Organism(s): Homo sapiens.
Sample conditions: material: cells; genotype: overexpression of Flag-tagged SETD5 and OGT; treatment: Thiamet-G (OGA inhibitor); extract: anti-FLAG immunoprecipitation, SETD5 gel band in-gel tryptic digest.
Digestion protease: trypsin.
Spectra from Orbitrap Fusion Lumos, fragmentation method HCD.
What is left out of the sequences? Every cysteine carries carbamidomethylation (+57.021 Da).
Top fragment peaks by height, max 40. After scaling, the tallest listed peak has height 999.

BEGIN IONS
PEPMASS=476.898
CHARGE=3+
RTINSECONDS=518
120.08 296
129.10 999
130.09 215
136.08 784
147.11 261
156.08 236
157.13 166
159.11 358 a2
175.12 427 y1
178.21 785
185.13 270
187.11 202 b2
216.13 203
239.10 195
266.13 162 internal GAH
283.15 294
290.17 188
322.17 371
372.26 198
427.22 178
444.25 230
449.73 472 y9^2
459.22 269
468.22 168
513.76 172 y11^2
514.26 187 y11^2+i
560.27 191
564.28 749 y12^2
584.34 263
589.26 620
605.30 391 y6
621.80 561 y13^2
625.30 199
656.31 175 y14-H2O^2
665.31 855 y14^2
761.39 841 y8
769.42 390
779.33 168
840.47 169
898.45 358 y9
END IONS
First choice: VSDTGAHGVQGSSAR (99%)
Modifications: none
Elemental formula: C56H93N21O23
Calculated monoisotopic mass: 1427.6753 Da
Explained intensity: 42%
Cleavages seen: 8 of 14
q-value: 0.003
Taxon: Homo sapiens
Stretches of unproven order: G5-A6, G8-V9, Q10-A14